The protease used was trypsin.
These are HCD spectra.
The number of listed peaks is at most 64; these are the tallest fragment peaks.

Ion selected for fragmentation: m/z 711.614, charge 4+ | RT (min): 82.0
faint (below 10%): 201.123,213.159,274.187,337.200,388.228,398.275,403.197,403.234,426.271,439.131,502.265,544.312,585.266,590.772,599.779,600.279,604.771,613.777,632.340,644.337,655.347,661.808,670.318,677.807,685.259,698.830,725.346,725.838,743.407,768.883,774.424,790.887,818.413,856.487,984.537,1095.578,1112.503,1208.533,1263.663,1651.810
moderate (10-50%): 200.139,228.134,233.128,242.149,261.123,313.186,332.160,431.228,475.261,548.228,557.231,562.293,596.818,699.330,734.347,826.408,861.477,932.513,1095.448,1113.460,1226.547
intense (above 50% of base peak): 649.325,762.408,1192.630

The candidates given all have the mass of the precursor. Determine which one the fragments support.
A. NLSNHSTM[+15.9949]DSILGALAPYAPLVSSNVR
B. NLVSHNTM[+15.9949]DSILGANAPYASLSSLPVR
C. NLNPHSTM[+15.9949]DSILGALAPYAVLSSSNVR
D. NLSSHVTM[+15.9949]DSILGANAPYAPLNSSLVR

C
Count of matched b and y ions: 5 for A, 2 for B, 25 for C and 2 for D.

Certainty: 99%
Peak assignments:
y6+: 649.325
y7+: 762.408
y11+: 1192.630
y5+: 562.293
b6++: 332.160
y8+: 861.477
b14++: 734.347
a2+: 200.139
b2+: 228.134
int(LGA): 242.149
y9+: 932.513
y11++: 596.818
int(PY): 261.123
b11+: 1226.547
y4+: 475.261
int(PY-CO): 233.128
b10++: 557.231
b10-H2O++: 548.228
b16++: 826.408
int(PYAV): 431.228
b10+: 1113.460
int(GALA): 313.186
b10-H2O+: 1095.448
b13++ isotope: 699.330
b13++: 698.830
y10+: 1095.578
b15++: 790.887
b11-H2O+: 1208.533
b16+: 1651.810
b12++: 670.318
b14-NH3++: 725.838
b11++: 613.777
int(SI): 201.123
int(PYAVL): 544.312
b11-H2O++: 604.771
y12+: 1263.663
y3+: 388.228
b14-H2O++: 725.346
y12++: 632.340
y2+: 274.187
int(VL): 213.159
b12-NH3++: 661.808
int(APYA): 403.197
int(PHSTM[+15.9949]D): 685.259